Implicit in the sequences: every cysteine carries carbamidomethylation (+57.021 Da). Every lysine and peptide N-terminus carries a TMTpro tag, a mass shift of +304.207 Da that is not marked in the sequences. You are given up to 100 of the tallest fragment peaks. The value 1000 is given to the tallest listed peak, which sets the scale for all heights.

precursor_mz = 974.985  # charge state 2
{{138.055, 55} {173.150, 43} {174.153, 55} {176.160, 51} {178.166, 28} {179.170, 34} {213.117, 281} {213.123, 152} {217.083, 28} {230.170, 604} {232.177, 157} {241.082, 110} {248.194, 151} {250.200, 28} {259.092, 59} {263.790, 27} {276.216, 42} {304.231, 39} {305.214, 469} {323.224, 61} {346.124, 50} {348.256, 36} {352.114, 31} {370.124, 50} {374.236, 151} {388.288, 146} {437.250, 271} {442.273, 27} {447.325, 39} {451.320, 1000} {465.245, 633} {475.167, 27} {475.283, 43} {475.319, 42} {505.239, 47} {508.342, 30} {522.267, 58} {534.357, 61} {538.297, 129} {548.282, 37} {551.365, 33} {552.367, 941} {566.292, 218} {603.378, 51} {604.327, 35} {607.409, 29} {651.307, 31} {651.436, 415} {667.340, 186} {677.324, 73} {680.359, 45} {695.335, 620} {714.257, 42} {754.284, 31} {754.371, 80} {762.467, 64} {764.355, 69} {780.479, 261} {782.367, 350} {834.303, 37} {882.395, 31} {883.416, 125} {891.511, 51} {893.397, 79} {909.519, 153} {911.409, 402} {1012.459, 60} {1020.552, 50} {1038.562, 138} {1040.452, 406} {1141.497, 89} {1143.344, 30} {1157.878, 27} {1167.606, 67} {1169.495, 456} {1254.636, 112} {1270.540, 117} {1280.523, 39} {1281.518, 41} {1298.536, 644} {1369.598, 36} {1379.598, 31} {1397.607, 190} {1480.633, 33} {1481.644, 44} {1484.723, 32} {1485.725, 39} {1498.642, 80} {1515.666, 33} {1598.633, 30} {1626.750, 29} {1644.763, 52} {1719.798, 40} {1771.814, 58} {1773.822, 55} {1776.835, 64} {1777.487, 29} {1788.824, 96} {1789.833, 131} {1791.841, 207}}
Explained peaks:
internal-ES	217.083
internal-EE-H2O	241.082
internal-EE	259.092
tag ion	305.214
internal-ESE	346.124
a1	437.250
y1	451.320
b1	465.245
internal-ESEE	475.167
y2-H2O	534.357
a2	538.297
b2-H2O	548.282
y2	552.367
b2	566.292
y3	651.436
a3	667.340
b3-H2O	677.324
b3	695.335
a4	754.371
y4-H2O	762.467
b4-H2O	764.355
y4	780.479
b4	782.367
a5	883.416
y5-H2O	891.511
b5-H2O	893.397
y5	909.519
b5	911.409
a6	1012.459
y6-H2O	1020.552
y6	1038.562
b6	1040.452
a7	1141.497
y7	1167.606
b7	1169.495
y8	1254.636
a8	1270.540
b8-H2O	1280.523
b8-H2O 13C	1281.518
b8	1298.536
b9-H2O	1379.598
b9	1397.607
b10-H2O	1480.633
b10-H2O 13C	1481.644
y10	1484.723
y10 13C	1485.725
b10	1498.642
Best candidate: CTESEEEEVTK
Est. probability: 99%
Modifications: only the fixed ones | Calculated mass: 1947.9592 Da | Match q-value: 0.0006 | Species: Rattus norvegicus | Measured neutral mass: 1947.955 Da | Order not fixed by the main ion series: none

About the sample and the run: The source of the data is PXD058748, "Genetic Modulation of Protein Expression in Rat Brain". The sample was prepared from Rattus norvegicus. Recorded for this sample: material: whole brain. The proteins underwent trypsin digestion. The spectra come from Orbitrap Fusion, and fragmentation was by HCD.